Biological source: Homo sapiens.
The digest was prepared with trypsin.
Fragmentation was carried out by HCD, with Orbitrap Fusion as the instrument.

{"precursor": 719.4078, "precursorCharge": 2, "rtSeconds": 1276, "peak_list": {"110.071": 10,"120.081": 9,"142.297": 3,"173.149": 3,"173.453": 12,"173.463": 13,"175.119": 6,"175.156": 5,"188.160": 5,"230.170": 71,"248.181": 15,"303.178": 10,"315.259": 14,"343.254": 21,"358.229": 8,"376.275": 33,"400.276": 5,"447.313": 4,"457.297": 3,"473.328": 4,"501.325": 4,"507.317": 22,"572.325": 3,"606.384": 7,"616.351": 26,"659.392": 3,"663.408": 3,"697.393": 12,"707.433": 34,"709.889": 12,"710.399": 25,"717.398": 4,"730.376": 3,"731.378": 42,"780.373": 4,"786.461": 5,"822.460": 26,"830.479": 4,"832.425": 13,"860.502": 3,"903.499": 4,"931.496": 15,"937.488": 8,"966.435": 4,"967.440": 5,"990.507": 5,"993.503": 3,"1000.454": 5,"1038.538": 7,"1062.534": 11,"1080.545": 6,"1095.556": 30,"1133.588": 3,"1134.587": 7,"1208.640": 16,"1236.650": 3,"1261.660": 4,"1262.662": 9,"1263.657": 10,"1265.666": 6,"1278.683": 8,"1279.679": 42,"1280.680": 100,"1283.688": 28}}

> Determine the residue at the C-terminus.
Lysine (K)

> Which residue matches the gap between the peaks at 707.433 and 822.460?
The distance between the peaks is 115.027, which fits the residue mass of aspartate (D), 115.027.

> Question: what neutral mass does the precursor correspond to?
1436.801 Da, found by subtracting 1.00728 from the m/z and multiplying the difference by 2.

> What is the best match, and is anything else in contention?
(tmt)-LGTDDTVMK(tmt) (confidence 99%)

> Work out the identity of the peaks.
mz,ion
230.170,whole tag
315.259,a(1)
343.254,b(1)
376.275,y(1)
400.276,b(2)
473.328,a(3)
501.325,b(3)
507.317,y(2)
606.384,y(3)
616.351,b(4)
707.433,y(4)
710.399,parent-H2O²⁺
731.378,b(5)
822.460,y(5)
832.425,b(6)
903.499,a(7)
931.496,b(7)
937.488,y(6)
1038.538,y(7)
1062.534,b(8)
1095.556,y(8)

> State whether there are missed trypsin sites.
The peptide contains none.